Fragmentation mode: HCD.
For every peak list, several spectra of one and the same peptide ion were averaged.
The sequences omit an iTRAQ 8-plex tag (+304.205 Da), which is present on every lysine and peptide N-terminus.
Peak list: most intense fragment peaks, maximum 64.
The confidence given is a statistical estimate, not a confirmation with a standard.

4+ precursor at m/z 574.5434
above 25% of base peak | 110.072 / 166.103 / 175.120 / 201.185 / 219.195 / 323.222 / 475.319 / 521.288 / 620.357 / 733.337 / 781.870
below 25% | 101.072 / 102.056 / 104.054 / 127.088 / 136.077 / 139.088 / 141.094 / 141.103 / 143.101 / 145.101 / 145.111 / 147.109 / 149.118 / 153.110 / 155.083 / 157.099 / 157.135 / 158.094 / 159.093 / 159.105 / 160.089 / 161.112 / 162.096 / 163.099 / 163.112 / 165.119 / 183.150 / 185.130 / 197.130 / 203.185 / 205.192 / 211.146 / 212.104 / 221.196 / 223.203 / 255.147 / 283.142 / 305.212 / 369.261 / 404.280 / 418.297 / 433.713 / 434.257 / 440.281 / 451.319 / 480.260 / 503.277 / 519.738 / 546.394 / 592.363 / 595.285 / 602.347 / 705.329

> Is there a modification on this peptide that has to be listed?
No.

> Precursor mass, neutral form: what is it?
That works out to 2294.144 Da: (m/z − 1.00728) × 4.

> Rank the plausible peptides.
- ESVLPGGAIEGDRDDYAAR	0.99

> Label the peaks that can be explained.
| m/z | ion |
|---|---|
| 175.120 | y1 |
| 159.105 | y3++ |
| 480.260 | y4 |
| 595.285 | y5 |
| 433.713 | y7++ |
| 519.738 | y9++ |
| 733.337 | y14++ |
| 781.870 | y15++ |
| 434.257 | b1 |
| 521.288 | b2 |
| 620.357 | b3 |
| 158.094 | y1-NH3 |
| 503.277 | b2-H2O |
| 602.347 | b3-H2O |
| 592.363 | a3 |
| 212.104 | int. PGG |
| 283.142 | int. PGGA |
| 102.056 | imm(E) |
| 136.077 | imm(Y) |
| 305.212 | cleaved tag |

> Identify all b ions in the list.
b1, b2 and b3.

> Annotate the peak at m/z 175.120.
The peak at m/z 175.120 comes from y1, that is, the last residue (R), charge 1+.

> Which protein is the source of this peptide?
Aerobic glycerol-3-phosphate dehydrogenase (glpD, P13035), residues 383 to 401.